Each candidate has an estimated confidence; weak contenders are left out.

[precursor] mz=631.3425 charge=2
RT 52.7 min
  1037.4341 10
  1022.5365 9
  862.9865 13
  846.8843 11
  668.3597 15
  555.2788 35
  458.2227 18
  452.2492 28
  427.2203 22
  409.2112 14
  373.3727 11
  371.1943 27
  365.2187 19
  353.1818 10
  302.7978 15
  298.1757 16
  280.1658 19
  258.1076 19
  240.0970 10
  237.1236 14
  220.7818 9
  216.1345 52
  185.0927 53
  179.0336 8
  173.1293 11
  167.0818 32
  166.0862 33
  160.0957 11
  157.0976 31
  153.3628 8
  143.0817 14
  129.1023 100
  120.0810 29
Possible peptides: {"AAPSIEQISKAF": "99%"}
PTMs: none
Molecular formula: C57H92N14O18
Bonds covered: 5 of 11
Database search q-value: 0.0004
Order taken from the database: P3-I8
Labelled peaks:
immonium F	120.0810
b(2)	143.0817
y(1)	166.0862
y(2)	237.1236
internal PSI-H2O	280.1658
internal PSI	298.1757
internal IEQ-H2O	353.1818
y(3)	365.2187
internal IEQ	371.1943
internal PSIE	427.2203
y(4)	452.2492
internal SIEQ	458.2227
internal PSIEQ	555.2788
internal PSIEQI	668.3597

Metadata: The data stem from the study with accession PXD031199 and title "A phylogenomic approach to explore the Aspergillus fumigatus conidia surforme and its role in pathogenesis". Conditions of this sample: material: conidial surface peptides (trypsin shaving); medium: potato dextrose agar. The enzyme used for digestion was trypsin. Source instrument: Q Exactive HF.